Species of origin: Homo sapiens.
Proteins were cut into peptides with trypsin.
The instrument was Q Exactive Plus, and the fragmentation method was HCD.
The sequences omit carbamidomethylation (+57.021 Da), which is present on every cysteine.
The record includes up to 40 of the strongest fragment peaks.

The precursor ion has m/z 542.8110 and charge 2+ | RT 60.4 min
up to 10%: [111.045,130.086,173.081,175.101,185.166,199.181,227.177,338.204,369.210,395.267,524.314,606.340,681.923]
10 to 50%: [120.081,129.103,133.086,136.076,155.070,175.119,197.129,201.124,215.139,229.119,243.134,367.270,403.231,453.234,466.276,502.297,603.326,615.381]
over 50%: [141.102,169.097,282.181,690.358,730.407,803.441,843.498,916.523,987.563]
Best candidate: PALISWLER, probability 99%
Formula: C51H81N13O13
Mass error: -0.2 ppm
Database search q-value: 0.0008
Protein: Zinc finger protein 689 (ZNF689, Q96CS4)
Location: 75-83
Order taken from the database: W6-E8
Assignments: y5 690.358; b2 169.097; y7 916.523; y6 803.441; b3 282.181; a2 141.102; y8 987.563; internal-LE-CO 215.139; y1 175.119; internal-LE 243.134; y4 603.326; internal-IS 201.124; a4 367.270; internal-LI-CO 199.181; b4 395.267; internal-LI 227.177